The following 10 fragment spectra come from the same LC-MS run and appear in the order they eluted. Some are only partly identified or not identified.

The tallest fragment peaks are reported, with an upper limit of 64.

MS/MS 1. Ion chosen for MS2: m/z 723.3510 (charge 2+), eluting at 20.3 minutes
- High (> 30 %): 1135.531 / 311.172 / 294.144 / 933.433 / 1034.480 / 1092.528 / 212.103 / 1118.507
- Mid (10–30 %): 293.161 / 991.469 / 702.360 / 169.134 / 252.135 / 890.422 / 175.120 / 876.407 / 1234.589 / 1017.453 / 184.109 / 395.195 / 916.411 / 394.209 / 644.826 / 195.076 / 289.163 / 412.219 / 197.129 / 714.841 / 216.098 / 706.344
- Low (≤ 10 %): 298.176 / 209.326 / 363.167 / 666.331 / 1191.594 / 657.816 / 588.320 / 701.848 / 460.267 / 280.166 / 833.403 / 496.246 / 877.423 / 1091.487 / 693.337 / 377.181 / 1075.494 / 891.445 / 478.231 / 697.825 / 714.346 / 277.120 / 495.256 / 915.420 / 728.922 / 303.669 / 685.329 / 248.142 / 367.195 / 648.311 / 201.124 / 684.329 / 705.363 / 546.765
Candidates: {"NPVTTGC[+57.0215]NQK[+57.0215]NR": "70%", "something unlisted": "30%"}
Matched peaks:
| m/z | ion |
|---|---|
| 169.13 | PV-CO internal |
| 175.12 | y1 |
| 184.11 | a2 |
| 195.08 | b2-NH3 |
| 197.13 | PV internal |
| 201.12 | VT internal |
| 212.10 | b2 |
| 280.17 | PVT-H2O internal |
| 289.16 | y2 |
| 293.16 | b3-H2O |
| 294.14 | b3-NH3 |
| 298.18 | PVT internal |
| 311.17 | b3 |
| 394.21 | b4-H2O |
| 395.20 | b4-NH3 |
| 412.22 | b4 |
| 495.26 | b5-H2O |
| 496.25 | b5-NH3 |
| 657.82 | y11-NH3 2+ |
| 666.33 | y11 2+ |
| 714.35 | precursor-H2O 2+ |
| 714.84 | precursor-NH3 2+ |
| 876.41 | y6 |
| 916.41 | y7-NH3 |
| 933.43 | y7 |
| 1017.45 | y8-NH3 |
| 1034.48 | y8 |
| 1118.51 | y9-NH3 |
| 1135.53 | y9 |
| 1234.59 | y10 |

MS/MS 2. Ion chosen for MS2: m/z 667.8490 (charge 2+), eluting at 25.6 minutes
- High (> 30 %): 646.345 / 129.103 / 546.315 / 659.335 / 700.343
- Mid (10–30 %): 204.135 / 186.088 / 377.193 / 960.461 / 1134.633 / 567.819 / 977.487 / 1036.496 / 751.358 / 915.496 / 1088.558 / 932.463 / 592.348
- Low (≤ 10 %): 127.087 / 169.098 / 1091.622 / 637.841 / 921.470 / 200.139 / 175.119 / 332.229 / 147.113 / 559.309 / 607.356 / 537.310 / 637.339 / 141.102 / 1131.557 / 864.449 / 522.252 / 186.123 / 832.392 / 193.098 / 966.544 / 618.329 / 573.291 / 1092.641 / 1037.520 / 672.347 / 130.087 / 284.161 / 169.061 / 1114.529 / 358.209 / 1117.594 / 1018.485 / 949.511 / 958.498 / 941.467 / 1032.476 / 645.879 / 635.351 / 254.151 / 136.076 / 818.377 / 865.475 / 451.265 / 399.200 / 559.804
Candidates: {"GYRPPEPYK[+43.0058]GK": "90%"}
Matched peaks:
| m/z | ion |
|---|---|
| 129.10 | y1-H2O |
| 130.09 | y1-NH3 |
| 136.08 | immonium Y |
| 147.11 | y1 |
| 186.12 | y2-H2O |
| 193.10 | a2 |
| 204.14 | y2 |
| 358.21 | y3-NH3 |
| 377.19 | b3 |
| 399.20 | b7 2+ |
| 618.33 | y5-NH3 |
| 635.35 | y5 |
| 659.34 | precursor-NH3 2+ |
| 672.35 | a6 |
| 700.34 | b6 |
| 932.46 | a8 |
| 941.47 | y8-NH3 |
| 958.50 | y8 |
| 960.46 | b8 |
| 1114.53 | b9-NH3 |
| 1131.56 | b9 |

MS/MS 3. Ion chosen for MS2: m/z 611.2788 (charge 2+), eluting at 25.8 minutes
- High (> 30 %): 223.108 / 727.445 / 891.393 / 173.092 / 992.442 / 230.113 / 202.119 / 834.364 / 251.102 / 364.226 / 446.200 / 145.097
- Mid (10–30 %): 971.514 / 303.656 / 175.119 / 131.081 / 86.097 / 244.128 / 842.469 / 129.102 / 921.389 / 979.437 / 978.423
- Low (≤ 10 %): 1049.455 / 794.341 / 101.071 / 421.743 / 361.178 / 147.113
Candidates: {"TAASPNFD[+57.0215]EGR": "60%", "TAASPNFDE[+57.0215]GR": "10%", "something unlisted": "30%"}
The doubt is over which residue is modified.
Matched peaks under the best match:
| m/z | ion |
|---|---|
| 145.10 | a2 |
| 173.09 | b2 |
| 175.12 | y1 |
| 230.11 | AAS internal |
| 244.13 | b3 |
| 361.18 | y3 |
| 446.20 | y7 2+ |
| 794.34 | y6 |
| 891.39 | y7 |
| 978.42 | y8 |
| 1049.46 | y9 |

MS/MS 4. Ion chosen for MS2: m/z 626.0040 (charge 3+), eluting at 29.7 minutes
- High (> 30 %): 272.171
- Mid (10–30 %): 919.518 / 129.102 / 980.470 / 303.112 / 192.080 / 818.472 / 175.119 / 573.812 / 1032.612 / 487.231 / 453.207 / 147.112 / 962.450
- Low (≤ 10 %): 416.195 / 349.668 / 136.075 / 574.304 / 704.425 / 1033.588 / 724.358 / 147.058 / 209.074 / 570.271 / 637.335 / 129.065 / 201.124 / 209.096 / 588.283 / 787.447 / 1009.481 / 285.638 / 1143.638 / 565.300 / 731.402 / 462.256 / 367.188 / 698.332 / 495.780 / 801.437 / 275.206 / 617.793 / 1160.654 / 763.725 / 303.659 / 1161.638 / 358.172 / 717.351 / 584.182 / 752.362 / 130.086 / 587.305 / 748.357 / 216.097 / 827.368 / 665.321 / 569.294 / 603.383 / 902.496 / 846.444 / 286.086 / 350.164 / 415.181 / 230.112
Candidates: {"[+43.0058]-MQLATQQLTNTSQLKK": "85%", "something unlisted": "15%"}
Matched peaks:
| m/z | ion |
|---|---|
| 129.10 | y1-H2O |
| 130.09 | y1-NH3 |
| 147.06 | a1 |
| 147.11 | y1 |
| 275.21 | y2 |
| 286.09 | b2-NH3 |
| 303.11 | b2 |
| 358.17 | TQQ internal |
| 416.20 | b3 |
| 487.23 | b4 |
| 570.27 | b5-H2O |
| 588.28 | b5 |
| 603.38 | y5 |
| 698.33 | b6-H2O |
| 704.43 | y6 |
| 787.45 | y14 2+ |
| 801.44 | y7-NH3 |
| 818.47 | y7 |
| 827.37 | b7-NH3 |
| 902.50 | y8-NH3 |
| 919.52 | y8 |
| 1032.61 | y9 |
| 1143.64 | y10-NH3 |
| 1160.65 | y10 |

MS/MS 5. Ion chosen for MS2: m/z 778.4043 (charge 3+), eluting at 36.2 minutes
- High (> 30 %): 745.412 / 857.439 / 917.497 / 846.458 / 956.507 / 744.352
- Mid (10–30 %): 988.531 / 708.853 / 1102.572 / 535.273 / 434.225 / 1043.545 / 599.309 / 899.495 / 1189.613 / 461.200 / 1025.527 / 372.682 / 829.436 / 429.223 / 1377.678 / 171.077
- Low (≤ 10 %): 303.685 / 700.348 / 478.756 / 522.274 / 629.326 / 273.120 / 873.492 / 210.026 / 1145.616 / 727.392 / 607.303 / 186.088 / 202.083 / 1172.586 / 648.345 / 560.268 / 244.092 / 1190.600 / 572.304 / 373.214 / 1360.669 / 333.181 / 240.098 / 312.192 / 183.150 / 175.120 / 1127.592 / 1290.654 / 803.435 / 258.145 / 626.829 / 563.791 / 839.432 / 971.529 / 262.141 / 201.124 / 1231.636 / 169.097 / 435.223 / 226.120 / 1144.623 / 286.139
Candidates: {"[+57.0215]-KADGSLDIVSTSNAATPLTTADK": "50%", "KAD[+57.0215]GSLDIVSTSNAATPLTTADK": "10%", "KADGSLD[+57.0215]IVSTSNAATPLTTADK": "10%", "K[+57.0215]ADGSLDIVSTSNAATPLTTADK": "5%", "something unlisted": "25%"}
The doubt is over which residue is modified.
Matched peaks under the best match:
| m/z | ion |
|---|---|
| 186.09 | NA internal |
| 201.12 | SL internal |
| 202.08 | SN internal |
| 244.09 | ADG internal |
| 258.15 | GSL internal |
| 262.14 | y2 |
| 273.12 | SNA internal |
| 312.19 | TPL internal |
| 333.18 | y3 |
| 372.68 | b7 2+ |
| 373.21 | y7 2+ |
| 429.22 | b8 2+ |
| 434.23 | y4 |
| 478.76 | b9 2+ |
| 522.27 | b10 2+ |
| 535.27 | y5 |
| 563.79 | b11-H2O 2+ |
| 599.31 | PLTTAD internal |
| 607.30 | b12-H2O 2+ |
| 629.33 | b6 |
| 700.35 | b14-NH3 2+ |
| 708.85 | b14 2+ |
| 727.39 | y7-H2O |
| 744.35 | b7 |
| 745.41 | y7 |
| 829.44 | y8-NH3 |
| 839.43 | b8-H2O |
| 846.46 | y8 |
| 857.44 | b8 |
| 899.50 | y9-H2O |
| 917.50 | y9 |
| 956.51 | b9 |
| 988.53 | y10 |
| 1025.53 | b10-H2O |
| 1043.55 | b10 |
| 1102.57 | y11 |
| 1172.59 | y12-NH3 |
| 1189.61 | y12 |
| 1231.64 | b12 |
| 1290.65 | y13 |
| 1360.67 | y14-NH3 |
| 1377.68 | y14 |

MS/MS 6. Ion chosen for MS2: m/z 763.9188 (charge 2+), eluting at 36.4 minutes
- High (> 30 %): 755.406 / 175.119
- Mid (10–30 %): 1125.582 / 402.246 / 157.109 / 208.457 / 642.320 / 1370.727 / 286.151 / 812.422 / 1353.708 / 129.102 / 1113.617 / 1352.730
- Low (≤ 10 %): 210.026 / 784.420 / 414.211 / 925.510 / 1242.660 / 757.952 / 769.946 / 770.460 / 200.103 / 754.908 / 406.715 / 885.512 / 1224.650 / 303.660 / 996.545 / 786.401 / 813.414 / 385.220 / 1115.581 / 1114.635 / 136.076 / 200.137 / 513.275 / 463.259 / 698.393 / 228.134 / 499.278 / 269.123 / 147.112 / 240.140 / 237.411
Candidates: not identified

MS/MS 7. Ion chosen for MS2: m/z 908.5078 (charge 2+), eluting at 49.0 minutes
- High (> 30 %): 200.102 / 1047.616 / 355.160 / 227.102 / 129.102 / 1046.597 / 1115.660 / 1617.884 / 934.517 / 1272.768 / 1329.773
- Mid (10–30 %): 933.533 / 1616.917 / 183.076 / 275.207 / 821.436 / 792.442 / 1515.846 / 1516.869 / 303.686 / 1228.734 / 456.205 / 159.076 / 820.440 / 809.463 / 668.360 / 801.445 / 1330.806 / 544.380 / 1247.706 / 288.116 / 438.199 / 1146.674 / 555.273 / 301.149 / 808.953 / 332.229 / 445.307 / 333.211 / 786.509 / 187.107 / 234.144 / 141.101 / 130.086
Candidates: {"AQTGETLDTLLEVIK[+57.0215]K": "70%", "something unlisted": "30%"}
Matched peaks:
| m/z | ion |
|---|---|
| 129.10 | y1-H2O |
| 130.09 | y1-NH3 |
| 183.08 | b2-NH3 |
| 200.10 | b2 |
| 288.12 | TGE internal |
| 301.15 | b3 |
| 332.23 | y2 |
| 445.31 | y3 |
| 544.38 | y4 |
| 786.51 | y6 |
| 808.95 | y14 2+ |
| 1115.66 | y9 |
| 1228.73 | y10 |
| 1329.77 | y11 |
| 1515.85 | y13 |
| 1616.92 | y14 |

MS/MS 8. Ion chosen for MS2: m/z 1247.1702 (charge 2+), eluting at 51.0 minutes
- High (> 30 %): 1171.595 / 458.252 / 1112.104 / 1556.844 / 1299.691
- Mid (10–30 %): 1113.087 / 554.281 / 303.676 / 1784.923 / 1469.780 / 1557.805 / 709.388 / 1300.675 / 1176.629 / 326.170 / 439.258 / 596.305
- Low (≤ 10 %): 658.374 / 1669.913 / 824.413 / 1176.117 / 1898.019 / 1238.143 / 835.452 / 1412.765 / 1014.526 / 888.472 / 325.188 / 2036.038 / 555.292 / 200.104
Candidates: unknown

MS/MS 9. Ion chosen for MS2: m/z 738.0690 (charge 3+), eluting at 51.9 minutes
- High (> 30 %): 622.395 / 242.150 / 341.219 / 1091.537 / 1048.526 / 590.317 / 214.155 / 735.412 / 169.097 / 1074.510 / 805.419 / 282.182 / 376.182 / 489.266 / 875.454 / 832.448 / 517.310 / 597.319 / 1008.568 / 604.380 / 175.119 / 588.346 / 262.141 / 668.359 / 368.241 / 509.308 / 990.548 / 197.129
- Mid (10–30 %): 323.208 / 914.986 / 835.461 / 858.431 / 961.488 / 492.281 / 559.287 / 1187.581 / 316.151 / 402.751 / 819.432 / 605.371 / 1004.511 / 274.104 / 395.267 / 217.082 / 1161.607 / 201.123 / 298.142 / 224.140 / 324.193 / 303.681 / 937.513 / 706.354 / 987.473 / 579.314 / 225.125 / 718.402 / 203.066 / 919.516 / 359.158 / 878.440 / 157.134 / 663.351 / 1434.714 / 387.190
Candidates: unassigned

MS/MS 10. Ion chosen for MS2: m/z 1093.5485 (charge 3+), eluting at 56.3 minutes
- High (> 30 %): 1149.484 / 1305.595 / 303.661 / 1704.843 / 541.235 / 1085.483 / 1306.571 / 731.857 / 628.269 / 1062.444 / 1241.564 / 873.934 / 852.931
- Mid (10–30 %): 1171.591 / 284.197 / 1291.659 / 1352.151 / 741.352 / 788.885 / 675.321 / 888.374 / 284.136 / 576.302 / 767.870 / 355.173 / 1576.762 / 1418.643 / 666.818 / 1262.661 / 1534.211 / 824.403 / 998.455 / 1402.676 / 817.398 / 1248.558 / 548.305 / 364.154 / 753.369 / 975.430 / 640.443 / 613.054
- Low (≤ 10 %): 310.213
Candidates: {"IVFDTPAEERFEAALGLLGVSSSM[+15.9949]LSGEAGHA at M+1": "99%"}
Matched peaks:
| m/z | ion |
|---|---|
| 284.14 | y3 |
| 284.20 | LGL internal |
| 355.17 | y4 |
| 541.24 | y6 |
| 548.31 | a5 |
| 576.30 | b5 |
| 628.27 | y7 |
| 741.35 | y8 |
| 753.37 | b13 2+ |
| 788.89 | b14 2+ |
| 873.93 | b16 2+ |
| 975.43 | y10 |
| 998.46 | y11-CH4SO |
| 1062.44 | y11 |
| 1085.48 | y12-CH4SO |
| 1149.48 | y12 |
| 1248.56 | y13 |
| 1418.64 | y15 |
| 1576.76 | b14 |

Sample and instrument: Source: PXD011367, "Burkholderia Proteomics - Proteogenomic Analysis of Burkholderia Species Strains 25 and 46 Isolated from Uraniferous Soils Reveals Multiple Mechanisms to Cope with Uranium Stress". This one is from Burkholderia sp. H5.7(2011). Experimental condition: strain: SRS-46; genome: SAMN08567954; material: cells; treatment: uranyl nitrate; dose: 1000 µM uranium; time: 1 day; medium: 4 M medium with 0.04% yeast extract. The digest was prepared with trypsin. The mass spectrometer was Q Exactive.